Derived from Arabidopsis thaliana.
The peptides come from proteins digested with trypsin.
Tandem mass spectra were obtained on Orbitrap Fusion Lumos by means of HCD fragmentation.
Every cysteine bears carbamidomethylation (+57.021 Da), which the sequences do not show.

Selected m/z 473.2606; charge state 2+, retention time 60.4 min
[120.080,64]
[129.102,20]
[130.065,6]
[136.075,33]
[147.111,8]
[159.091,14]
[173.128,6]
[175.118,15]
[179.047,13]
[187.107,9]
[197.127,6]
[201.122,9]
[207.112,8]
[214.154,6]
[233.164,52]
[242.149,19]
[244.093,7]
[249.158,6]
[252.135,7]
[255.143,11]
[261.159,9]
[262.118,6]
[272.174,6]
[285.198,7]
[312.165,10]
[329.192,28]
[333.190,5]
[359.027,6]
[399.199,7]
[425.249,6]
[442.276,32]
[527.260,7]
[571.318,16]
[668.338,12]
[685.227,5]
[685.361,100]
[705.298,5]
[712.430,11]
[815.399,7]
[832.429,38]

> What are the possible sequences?
IFNEVAPR
Assignment confidence: almost certain, 99%
Competing matches: none

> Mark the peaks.
120.080: imm(F); 175.118: y1; 233.164: a2; 244.093: internal-NE; 255.143: y2-NH3; 261.159: b2; 262.118: internal-FN; 272.174: y2; 425.249: y4-NH3; 442.276: y4; 571.318: y5; 668.338: y6-NH3; 685.361: y6; 815.399: y7-NH3; 832.429: y7

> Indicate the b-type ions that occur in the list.
b2.

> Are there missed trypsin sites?
It has none.